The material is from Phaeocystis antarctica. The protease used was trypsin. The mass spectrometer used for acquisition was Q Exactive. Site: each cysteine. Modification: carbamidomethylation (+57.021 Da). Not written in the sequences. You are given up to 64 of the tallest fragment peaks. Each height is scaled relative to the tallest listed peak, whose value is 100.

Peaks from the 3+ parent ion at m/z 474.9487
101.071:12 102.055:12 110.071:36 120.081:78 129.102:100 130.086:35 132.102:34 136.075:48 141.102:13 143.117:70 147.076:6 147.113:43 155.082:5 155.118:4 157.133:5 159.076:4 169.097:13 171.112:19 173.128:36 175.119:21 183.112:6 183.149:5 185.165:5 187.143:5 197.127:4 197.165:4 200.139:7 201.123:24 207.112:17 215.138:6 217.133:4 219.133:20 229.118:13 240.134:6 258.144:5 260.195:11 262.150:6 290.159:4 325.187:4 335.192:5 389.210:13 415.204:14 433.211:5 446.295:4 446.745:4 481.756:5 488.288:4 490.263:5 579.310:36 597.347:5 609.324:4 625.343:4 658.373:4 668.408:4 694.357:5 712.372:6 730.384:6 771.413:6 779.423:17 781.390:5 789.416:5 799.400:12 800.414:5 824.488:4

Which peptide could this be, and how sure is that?
KLDELGVHSIAIK (very strong, 99%)

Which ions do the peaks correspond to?
102.055 (imm E); 110.071 (imm H); 129.102 (y1-H2O); 130.086 (y1-NH3); 147.113 (y1); 260.195 (y2); 446.745 (b8 2+); 481.756 (b9-NH3 2+); 490.263 (b9 2+); 668.408 (y6); 824.488 (y8)

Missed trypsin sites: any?
1, C-terminal to K1.

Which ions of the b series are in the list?
b8 and b9.